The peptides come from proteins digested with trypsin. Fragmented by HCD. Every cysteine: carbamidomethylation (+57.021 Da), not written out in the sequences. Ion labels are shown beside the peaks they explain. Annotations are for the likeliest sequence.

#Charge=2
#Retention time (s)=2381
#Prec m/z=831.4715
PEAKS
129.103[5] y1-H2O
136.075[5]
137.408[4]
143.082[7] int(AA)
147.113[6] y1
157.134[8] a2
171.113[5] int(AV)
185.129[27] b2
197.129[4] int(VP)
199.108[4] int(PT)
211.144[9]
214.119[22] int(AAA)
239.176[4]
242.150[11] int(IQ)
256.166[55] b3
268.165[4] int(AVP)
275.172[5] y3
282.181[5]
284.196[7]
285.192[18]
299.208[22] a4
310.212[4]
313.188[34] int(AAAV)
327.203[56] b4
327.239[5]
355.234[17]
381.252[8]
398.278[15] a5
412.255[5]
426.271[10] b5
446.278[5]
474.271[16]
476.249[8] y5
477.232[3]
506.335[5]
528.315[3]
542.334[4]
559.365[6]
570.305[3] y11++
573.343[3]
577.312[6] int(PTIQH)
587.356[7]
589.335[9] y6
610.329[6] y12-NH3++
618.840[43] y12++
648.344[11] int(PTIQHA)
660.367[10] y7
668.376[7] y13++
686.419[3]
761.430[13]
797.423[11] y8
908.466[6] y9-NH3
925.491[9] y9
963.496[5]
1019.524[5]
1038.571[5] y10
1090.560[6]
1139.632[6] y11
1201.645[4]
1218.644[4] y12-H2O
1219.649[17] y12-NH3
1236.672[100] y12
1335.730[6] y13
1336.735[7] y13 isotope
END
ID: IAAAVPTIQHALSNGAK
Conf.: very strong, 99%
Could also be: none in contention
Modifications: none | Molecular formula: C73H124N22O22 | Matched intensity: 76% | Cleavages seen: 13 of 16 | Order not fixed by the main ion series: I1-A2, S13-N14, G15-A16